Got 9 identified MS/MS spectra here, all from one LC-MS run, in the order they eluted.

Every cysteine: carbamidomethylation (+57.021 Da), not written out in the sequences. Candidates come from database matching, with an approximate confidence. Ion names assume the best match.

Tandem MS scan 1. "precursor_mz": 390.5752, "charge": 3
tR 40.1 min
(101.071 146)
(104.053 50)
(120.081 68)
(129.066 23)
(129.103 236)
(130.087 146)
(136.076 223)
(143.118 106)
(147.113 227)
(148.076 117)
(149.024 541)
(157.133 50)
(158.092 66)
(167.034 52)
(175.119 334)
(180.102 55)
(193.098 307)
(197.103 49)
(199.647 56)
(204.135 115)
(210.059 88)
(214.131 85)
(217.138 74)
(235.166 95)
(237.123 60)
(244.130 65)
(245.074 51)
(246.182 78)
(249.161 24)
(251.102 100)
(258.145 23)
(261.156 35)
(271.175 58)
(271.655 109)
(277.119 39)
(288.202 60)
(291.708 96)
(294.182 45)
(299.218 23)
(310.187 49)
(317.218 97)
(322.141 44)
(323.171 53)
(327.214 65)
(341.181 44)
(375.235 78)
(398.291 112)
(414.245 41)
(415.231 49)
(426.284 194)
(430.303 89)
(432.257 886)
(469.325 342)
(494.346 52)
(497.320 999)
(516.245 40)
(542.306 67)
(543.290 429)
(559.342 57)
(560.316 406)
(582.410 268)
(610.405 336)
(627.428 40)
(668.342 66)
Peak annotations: 101.071 = imm. Q, 158.092 = y1-NH3, 175.119 = y1, 197.103 = b2-NH3, 214.131 = b2, 249.161 = b5++, 258.145 = GSI internal, 271.175 = y2-NH3, 271.655 = y5-H2O++, 288.202 = y2, 299.218 = a3, 310.187 = b3-NH3, 327.214 = b3, 375.235 = y3, 398.291 = a4, 414.245 = y4-H2O, 415.231 = y4-NH3, 426.284 = b4, 432.257 = y4, 469.325 = a5, 497.320 = b5, 542.306 = y5-H2O, 543.290 = y5-NH3, 560.316 = y5, 582.410 = a6, 610.405 = b6
Suggested sequence: GRLVALQGSIR, 99%
Precursor error: -0.2 ppm
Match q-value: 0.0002
Protein match: Single-stranded DNA-binding protein (ssb1, Q181R6)
Location: 68-78

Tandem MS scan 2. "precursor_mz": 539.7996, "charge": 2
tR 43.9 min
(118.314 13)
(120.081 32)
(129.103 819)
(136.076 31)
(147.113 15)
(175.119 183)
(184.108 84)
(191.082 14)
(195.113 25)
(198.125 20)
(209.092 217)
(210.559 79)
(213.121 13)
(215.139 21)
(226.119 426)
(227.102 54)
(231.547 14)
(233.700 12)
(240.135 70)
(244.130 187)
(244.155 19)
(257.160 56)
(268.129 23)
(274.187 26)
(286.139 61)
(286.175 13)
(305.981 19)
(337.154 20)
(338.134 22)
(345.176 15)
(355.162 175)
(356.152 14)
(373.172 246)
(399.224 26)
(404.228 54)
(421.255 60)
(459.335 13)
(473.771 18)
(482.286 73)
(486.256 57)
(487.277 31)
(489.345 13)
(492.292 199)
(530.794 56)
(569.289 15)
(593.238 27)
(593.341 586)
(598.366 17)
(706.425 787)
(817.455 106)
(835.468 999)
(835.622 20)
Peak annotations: 120.081 = imm. F, 175.119 = y1, 215.139 = LT internal, 226.119 = b2-H2O, 227.102 = b2-NH3, 244.130 = b2, 257.160 = y2-NH3, 274.187 = y2, 286.175 = LTA internal, 345.176 = a3, 355.162 = b3-H2O, 373.172 = b3, 404.228 = y3-NH3, 421.255 = y3, 473.771 = y8-NH3++, 482.286 = y8++, 486.256 = b4, 492.292 = y4, 530.794 = parent-H2O++, 569.289 = b5-H2O, 593.341 = y5, 706.425 = y6, 817.455 = y7-H2O, 835.468 = y7
Suggested sequence: DKELTAFVR, 99%
Precursor error: +2.6 ppm
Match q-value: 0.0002
Protein match: Fis family transcriptional regulator (BN1095_340190, A0A031WGU9)
Location: 121-129

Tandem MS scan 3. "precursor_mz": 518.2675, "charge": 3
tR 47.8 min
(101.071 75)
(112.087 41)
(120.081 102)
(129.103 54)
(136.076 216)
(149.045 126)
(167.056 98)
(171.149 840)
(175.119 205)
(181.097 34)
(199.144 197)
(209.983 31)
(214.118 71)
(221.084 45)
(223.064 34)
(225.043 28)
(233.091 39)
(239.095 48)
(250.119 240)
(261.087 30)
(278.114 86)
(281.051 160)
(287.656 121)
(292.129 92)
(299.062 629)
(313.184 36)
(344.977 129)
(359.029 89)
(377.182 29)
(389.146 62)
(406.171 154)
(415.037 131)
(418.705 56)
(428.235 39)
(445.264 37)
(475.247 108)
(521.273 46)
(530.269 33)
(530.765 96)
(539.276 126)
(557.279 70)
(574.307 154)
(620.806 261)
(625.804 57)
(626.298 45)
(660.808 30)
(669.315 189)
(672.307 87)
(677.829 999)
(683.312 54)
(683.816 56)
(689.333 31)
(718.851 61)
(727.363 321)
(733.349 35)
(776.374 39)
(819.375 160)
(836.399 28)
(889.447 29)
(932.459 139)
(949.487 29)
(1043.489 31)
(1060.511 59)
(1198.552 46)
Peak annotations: 101.071 = imm. Q, 112.087 = imm. R-NH3, 120.081 = imm. F, 136.076 = imm. Y, 171.149 = a2, 175.119 = y1, 199.144 = b2, 214.118 = VN internal, 250.119 = NY-CO internal, 278.114 = NY internal, 287.656 = y4++, 292.129 = YQ internal, 313.184 = b3, 377.182 = VNY internal, 406.171 = NYQ internal, 418.705 = y6++, 428.235 = y3-NH3, 445.264 = y3, 475.247 = y7++, 530.269 = y8-H2O++, 530.765 = y8-NH3++, 539.276 = y8++, 557.279 = y4-NH3, 574.307 = y4, 620.806 = y9++, 669.315 = y10-NH3++, 672.307 = y5-NH3, 677.829 = y10++, 689.333 = y5, 718.851 = y11-NH3++, 727.363 = y11++, 819.375 = y6-NH3, 836.399 = y6, 932.459 = y7-NH3, 949.487 = y7, 1060.511 = y8-NH3
Suggested sequence: VVNYQLFDENRR, 99%
Precursor error: +0.8 ppm
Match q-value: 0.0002
Protein match: Pyridoxal phosphate-dependent transferase (CD630_23820, Q181W7)
Location: 148-159

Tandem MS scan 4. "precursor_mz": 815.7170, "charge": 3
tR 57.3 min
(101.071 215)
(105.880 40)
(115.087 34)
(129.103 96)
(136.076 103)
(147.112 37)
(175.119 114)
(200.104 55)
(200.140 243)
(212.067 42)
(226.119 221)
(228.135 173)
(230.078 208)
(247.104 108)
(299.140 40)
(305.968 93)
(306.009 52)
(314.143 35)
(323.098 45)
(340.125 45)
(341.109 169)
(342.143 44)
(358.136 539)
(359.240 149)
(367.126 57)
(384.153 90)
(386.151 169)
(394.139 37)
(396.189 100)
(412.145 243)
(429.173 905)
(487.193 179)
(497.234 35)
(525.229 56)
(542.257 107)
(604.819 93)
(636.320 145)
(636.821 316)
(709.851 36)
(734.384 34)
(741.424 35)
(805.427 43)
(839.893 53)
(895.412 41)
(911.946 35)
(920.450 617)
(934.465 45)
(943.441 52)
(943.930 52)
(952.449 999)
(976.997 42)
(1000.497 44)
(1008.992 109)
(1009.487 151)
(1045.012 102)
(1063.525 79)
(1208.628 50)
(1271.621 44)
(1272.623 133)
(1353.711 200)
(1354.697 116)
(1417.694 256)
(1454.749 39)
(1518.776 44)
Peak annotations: 101.071 = imm. Q, 175.119 = y1, 200.104 = QA internal, 212.067 = b2-H2O, 226.119 = PQ internal, 230.078 = b2, 314.143 = NQA internal, 340.125 = b3-H2O, 341.109 = b3-NH3, 358.136 = b3, 359.240 = y3, 386.151 = PQC internal, 412.145 = b4-NH3, 429.173 = b4, 525.229 = b5-NH3, 542.257 = b5, 734.384 = y6, 741.424 = y7-CH4SO, 805.427 = y7, 839.893 = y14++, 895.412 = y15-NH3++, 920.450 = y16-CH4SO++, 934.465 = y8, 943.441 = y16-H2O++, 943.930 = y16-NH3++, 952.449 = y16++, 976.997 = y17-CH4SO++, 1008.992 = y17++, 1009.487 = y17++ isotope, 1353.711 = y12-CH4SO, 1417.694 = y12, 1454.749 = y13-CH4SO
Suggested sequence: DNQAIPQCTPEKEEAIM[Oxidation]DALR, 99%
Precursor error: -0.8 ppm
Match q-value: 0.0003

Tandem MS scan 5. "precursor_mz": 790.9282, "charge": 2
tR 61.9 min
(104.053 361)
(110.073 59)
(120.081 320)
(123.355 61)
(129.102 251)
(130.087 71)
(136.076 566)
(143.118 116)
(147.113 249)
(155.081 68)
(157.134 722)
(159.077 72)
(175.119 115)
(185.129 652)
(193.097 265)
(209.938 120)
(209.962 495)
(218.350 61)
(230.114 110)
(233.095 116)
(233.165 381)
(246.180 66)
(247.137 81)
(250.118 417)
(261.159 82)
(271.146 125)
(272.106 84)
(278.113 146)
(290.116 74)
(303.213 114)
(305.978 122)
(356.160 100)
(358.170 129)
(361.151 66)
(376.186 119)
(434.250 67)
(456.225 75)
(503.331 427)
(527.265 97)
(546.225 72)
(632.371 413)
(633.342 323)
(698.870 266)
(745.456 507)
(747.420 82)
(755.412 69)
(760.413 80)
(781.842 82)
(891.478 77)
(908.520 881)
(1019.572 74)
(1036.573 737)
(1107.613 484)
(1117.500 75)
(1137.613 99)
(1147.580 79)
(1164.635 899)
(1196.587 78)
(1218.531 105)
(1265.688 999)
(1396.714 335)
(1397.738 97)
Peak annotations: 104.053 = imm. M, 129.102 = y1-H2O, 130.087 = y1-NH3, 136.076 = imm. Y, 147.113 = y1, 157.134 = a2, 159.077 = TG internal, 185.129 = b2, 230.114 = TGA internal, 233.095 = MT internal, 272.106 = MTG-H2O internal, 290.116 = MTG internal, 303.213 = y2, 358.170 = TGAQ internal, 361.151 = MTGA internal, 456.225 = b5-H2O, 503.331 = y4, 527.265 = b6-H2O, 632.371 = y5, 633.342 = y11++, 698.870 = y12++, 745.456 = y6, 755.412 = y13++, 908.520 = y7, 1036.573 = y8, 1107.613 = y9, 1164.635 = y10, 1265.688 = y11, 1396.714 = y12
Suggested sequence: ALMTGAQYIESLRK, 99%
Precursor error: +1.7 ppm
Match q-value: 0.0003
Protein match: Gamma-aminobutyrate metabolism dehydratase/isomerase [includes: 4-hydroxybutyryl-coa dehydratase vinylacetyl-coa-delta-isomerase] (abfD, Q185L4)
Location: 2-15

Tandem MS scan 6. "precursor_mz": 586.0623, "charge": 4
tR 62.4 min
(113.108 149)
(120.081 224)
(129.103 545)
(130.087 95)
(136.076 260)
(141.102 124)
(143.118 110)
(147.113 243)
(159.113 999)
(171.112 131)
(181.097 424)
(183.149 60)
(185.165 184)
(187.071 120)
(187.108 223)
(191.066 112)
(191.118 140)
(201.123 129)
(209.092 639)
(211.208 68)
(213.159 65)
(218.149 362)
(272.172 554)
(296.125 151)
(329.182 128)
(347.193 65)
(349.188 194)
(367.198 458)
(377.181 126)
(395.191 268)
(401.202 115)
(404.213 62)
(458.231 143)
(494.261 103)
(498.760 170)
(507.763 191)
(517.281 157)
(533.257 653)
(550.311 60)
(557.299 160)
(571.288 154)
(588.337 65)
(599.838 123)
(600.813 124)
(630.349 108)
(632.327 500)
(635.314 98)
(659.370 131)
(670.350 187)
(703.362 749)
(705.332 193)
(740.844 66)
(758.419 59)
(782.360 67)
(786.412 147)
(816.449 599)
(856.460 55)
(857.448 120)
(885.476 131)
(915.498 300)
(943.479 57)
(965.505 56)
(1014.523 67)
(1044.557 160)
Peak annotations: 129.103 = y1-H2O, 130.087 = y1-NH3, 143.118 = VA-CO internal, 147.113 = y1, 159.113 = SV-CO internal, 171.112 = VA internal, 185.165 = VL-CO internal, 187.071 = GE internal, 187.108 = SV internal, 201.123 = y2-NH3, 209.092 = b2-H2O, 213.159 = VL internal, 218.149 = y2, 296.125 = b3-H2O, 329.182 = y3-H2O, 347.193 = y3, 395.191 = b4-H2O, 458.231 = y4-H2O, 494.261 = b5-H2O, 533.257 = y5, 630.349 = y12++, 632.327 = y6, 703.362 = y7, 816.449 = y8, 1044.557 = y10
Suggested sequence: EPSVVAIRDDSKEVLAVGEEAK, 90%
Precursor error: +1.2 ppm
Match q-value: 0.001
Protein match: Cell shape-determining protein MreB (mreB2, Q18B05)
Location: 44-65

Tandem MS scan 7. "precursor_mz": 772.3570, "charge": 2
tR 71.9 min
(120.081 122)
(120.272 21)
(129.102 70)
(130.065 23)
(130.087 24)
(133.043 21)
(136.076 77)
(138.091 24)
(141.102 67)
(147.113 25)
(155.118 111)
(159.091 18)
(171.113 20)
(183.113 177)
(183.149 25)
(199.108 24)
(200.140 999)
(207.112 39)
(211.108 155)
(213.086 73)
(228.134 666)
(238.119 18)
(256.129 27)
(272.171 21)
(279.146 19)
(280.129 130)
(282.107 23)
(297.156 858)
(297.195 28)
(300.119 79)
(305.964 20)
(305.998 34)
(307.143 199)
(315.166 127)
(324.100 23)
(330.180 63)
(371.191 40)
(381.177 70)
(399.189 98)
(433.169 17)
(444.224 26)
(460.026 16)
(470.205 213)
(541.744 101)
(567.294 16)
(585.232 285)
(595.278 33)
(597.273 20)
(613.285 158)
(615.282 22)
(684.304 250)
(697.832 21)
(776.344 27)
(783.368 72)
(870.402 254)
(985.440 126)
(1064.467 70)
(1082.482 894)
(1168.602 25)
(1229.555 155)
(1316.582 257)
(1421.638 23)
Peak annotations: 120.081 = imm. F, 129.102 = y1-H2O, 130.087 = y1-NH3, 133.043 = imm. C(cam), 136.076 = imm. Y, 147.113 = y1, 200.140 = a2, 211.108 = b2-NH3, 213.086 = PD internal, 228.134 = b2, 282.107 = PDS-H2O internal, 297.156 = b3-H2O, 300.119 = PDS internal, 307.143 = y2, 315.166 = b3, 324.100 = YC internal, 399.189 = PDSV internal, 444.224 = b4-H2O, 470.205 = y3, 541.744 = y9++, 585.232 = y4, 613.285 = PDSVVD internal, 615.282 = y10++, 684.304 = y5, 783.368 = y6, 870.402 = y7, 1064.467 = y9-H2O, 1082.482 = y9, 1229.555 = y10, 1316.582 = y11
Suggested sequence: NLSFPDSVVDYCK, 99%
Precursor error: -1.9 ppm
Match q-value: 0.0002
Protein match: Pyruvate carboxylase (pycA, Q18CA4)
Location: 902-914

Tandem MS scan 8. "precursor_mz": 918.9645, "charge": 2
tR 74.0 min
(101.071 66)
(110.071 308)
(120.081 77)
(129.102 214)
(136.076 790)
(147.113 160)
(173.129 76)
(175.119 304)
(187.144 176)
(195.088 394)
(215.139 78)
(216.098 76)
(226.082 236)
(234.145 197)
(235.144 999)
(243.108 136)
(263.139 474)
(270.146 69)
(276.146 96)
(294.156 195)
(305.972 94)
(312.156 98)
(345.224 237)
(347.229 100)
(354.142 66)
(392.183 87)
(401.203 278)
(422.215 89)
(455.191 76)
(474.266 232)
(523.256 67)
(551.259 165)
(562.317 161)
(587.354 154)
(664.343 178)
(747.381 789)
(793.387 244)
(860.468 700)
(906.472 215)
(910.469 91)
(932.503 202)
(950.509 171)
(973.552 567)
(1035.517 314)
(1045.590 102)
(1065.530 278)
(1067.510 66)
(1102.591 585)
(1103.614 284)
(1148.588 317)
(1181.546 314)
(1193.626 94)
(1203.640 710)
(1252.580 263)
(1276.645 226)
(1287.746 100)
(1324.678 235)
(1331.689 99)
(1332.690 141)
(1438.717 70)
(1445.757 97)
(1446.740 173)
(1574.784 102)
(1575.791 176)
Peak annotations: 101.071 = imm. Q, 136.076 = imm. Y, 175.119 = y1, 235.144 = a2, 243.108 = NQ internal, 263.139 = b2, 345.224 = y3, 392.183 = b3, 474.266 = y4, 587.354 = y5, 747.381 = y6, 860.468 = y7, 973.552 = y8, 1102.591 = y9, 1203.640 = y10, 1331.689 = y11, 1332.690 = y11 isotope, 1574.784 = y13, 1575.791 = y13 isotope
Suggested sequence: YVENQTELICLEAVR, 99%
Precursor error: +3.1 ppm
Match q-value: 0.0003
Protein match: DUF4116 domain-containing protein (CD630_27510, Q183I8)
Location: 360-374

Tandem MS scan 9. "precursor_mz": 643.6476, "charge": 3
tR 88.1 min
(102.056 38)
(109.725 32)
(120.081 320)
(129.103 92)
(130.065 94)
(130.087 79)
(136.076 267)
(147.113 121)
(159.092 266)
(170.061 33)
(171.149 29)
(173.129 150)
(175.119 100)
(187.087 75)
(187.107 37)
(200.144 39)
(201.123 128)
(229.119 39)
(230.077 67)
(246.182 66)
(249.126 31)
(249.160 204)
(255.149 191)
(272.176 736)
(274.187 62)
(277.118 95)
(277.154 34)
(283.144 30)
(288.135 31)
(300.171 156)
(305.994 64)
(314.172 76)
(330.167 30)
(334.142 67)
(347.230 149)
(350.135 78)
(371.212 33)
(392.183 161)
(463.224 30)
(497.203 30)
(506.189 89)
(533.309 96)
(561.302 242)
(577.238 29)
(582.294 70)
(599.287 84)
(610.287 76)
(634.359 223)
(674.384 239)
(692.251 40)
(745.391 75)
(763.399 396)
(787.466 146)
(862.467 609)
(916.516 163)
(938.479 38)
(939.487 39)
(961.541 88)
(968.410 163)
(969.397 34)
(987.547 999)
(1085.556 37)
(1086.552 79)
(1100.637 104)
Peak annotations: 102.056 = imm. E, 120.081 = imm. F, 129.103 = y1-H2O, 130.087 = y1-NH3, 136.076 = imm. Y, 147.113 = y1, 159.092 = imm. W, 173.129 = TV-CO internal, 201.123 = TV internal, 229.119 = VE internal, 230.077 = ND internal, 246.182 = y2, 249.126 = FE-CO internal, 249.160 = a2, 277.118 = FE internal, 277.154 = b2, 288.135 = TW internal, 314.172 = DVV internal, 330.167 = VET internal, 334.142 = DAF internal, 347.230 = y3, 350.135 = YDA internal, 392.183 = b3, 463.224 = b4, 497.203 = YDAF internal, 506.189 = FEND internal, 533.309 = y4, 582.294 = a5, 610.287 = b5, 634.359 = y5, 745.391 = y6-H2O, 763.399 = y6, 862.467 = y7, 961.541 = y8, 968.410 = b8
Suggested sequence: IYDAFENDVVETWTVK, 99%
Precursor error: +0.3 ppm
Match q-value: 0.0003
Protein match: Electron transfer flavoprotein small subunit (etfB3, Q18AQ6)
Location: 191-206

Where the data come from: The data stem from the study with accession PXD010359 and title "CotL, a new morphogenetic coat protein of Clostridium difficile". Sample: Clostridioides difficile 630. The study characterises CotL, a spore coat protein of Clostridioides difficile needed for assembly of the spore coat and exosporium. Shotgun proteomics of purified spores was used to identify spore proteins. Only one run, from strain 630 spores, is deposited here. Protease used: trypsin. Instrument and fragmentation method: Q Exactive HF, HCD.